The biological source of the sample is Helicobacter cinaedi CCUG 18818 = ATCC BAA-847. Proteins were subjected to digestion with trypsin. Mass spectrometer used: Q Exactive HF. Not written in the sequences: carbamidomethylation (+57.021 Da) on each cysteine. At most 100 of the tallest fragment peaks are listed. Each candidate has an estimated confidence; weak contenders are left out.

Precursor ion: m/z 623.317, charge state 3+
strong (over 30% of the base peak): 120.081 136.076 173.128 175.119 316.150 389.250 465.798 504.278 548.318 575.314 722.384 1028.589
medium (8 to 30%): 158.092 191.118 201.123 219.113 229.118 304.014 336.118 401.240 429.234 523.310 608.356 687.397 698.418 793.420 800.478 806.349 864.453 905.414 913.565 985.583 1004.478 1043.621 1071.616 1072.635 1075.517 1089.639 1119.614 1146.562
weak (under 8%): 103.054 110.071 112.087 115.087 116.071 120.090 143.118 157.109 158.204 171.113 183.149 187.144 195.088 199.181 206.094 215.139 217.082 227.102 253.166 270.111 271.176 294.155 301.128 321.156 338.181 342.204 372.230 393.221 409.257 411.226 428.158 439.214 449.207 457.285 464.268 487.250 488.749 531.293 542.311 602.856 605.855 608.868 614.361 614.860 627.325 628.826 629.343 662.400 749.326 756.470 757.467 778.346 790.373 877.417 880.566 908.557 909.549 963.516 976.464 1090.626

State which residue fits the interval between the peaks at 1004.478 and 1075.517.
The gap equals 71.039 and corresponds to alanine (A), which has a residue mass of 71.037.

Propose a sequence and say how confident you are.
N(deam)GYLYHGVVAAFADTLR 99%

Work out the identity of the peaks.
- immonium H, 110.07
- immonium R-NH3, 112.09
- immonium F, 120.08
- immonium Y, 136.08
- internal-VA-CO, 143.12
- y1-H2O, 157.11
- y1-NH3, 158.09
- internal-VA, 171.11
- y1, 175.12
- internal-TL-CO, 187.14
- internal-AF-CO, 191.12
- internal-HG, 195.09
- internal-TL, 215.14
- internal-DT, 217.08
- internal-AF, 219.11
- y2-NH3, 271.18
- internal-HGV, 294.16
- internal-YH, 301.13
- b3, 336.12
- y3, 389.25
- b4, 449.21
- y4-NH3, 487.25
- y4, 504.28
- y5, 575.31
- y6, 722.38
- b6, 749.33
- a7, 778.35
- y7, 793.42
- b7, 806.35
- y8, 864.45
- a8, 877.42
- b8, 905.41
- y9, 963.52
- b9, 1004.48
- b10, 1075.52
- y11, 1119.61
- b11, 1146.56

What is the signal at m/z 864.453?
Ion: y8. m/z: 864.453. Corresponds to the last 8 residues (AAFADTLR), charge 1+.